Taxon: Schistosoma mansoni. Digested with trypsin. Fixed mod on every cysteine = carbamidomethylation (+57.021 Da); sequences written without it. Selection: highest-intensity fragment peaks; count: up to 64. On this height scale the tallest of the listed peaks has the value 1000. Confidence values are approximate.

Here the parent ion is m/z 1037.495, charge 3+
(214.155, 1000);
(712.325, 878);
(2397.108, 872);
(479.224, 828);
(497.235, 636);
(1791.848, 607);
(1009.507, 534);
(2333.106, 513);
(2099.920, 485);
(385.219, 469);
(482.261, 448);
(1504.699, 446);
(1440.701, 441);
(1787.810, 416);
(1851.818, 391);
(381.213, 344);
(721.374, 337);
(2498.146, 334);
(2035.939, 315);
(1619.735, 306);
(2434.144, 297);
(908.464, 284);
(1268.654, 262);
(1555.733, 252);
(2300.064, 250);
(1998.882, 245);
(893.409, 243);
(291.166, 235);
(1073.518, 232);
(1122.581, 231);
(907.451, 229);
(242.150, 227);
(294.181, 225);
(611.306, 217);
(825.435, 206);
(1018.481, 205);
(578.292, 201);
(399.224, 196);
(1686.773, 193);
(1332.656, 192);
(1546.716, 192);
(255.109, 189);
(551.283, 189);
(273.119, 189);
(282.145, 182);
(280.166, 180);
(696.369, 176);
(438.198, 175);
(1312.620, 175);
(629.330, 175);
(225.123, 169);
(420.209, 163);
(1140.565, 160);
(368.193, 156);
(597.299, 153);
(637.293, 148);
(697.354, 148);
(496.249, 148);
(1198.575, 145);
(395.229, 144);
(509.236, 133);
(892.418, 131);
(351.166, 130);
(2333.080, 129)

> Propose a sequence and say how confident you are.
QIGNTVTPTVTFTMDGDKMTM[Oxidation]LTESTFK
Confidence in the match: 0.95

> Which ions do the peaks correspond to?
* 214.155 = a_2
* 225.123 = b_2-NH3
* 242.150 = b_2
* 255.109 = int. GNT-H2O
* 273.119 = int. GNT
* 282.145 = b_3-NH3
* 294.181 = y_2
* 395.229 = y_3
* 399.224 = int. TVTP
* 482.261 = y_4
* 496.249 = b_5-H2O
* 497.235 = b_5-NH3
* 611.306 = y_5
* 696.369 = b_7-H2O
* 697.354 = b_7-NH3
* 825.435 = y_7
* 1073.518 = y_9
* 1140.565 = y_10-CH4SO
* 1268.654 = y_11-CH4SO
* 1332.656 = y_11
* 1440.701 = y_13-CH4SO
* 1504.699 = y_13
* 1555.733 = parent^2
* 1619.735 = y_14
* 1686.773 = y_15-CH4SO
* 1787.810 = y_16-CH4SO
* 1851.818 = y_16
* 1998.882 = y_17
* 2035.939 = y_18-CH4SO
* 2099.920 = y_18
* 2300.064 = y_20
* 2333.106 = y_21-CH4SO
* 2397.108 = y_21
* 2434.144 = y_22-CH4SO
* 2498.146 = y_22
Probably mixed in: RIDPDDPTVILQCHMPPNEAQTASFNYQWSTIESGK/4 at m/z 1037.24, with y_3 291.166, b_3 385.219, y_4 420.209, b_5 597.299, b_6 712.325, y_7 721.374, y_8 907.451, b_10 1122.581, y_10 1198.575, y_11 1312.620, y_13 1546.716, b_15 1791.848